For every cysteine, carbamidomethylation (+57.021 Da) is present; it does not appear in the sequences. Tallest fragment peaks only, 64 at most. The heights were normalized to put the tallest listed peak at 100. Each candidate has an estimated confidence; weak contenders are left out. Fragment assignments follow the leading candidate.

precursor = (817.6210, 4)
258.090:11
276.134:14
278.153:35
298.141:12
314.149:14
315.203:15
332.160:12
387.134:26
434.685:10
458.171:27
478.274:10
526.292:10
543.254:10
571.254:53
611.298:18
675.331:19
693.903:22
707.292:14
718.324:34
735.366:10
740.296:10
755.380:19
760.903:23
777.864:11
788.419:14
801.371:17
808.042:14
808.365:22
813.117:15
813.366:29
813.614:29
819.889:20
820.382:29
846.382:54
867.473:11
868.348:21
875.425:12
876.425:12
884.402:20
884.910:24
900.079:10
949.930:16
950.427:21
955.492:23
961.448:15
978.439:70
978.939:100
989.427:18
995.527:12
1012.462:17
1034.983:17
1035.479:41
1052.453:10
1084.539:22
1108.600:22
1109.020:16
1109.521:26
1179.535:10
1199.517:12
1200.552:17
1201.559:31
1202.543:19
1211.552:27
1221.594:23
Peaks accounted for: none made
Best hit: unknown
Neutral mass: 3266.455 Da

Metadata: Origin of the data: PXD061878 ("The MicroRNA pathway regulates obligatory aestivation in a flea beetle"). The biological source of the sample is Psylliodes chrysocephalus. Conditions of this sample: material: whole body, adult females (pool of 4). The protease here was trypsin. Spectra from Q Exactive, fragmentation method HCD.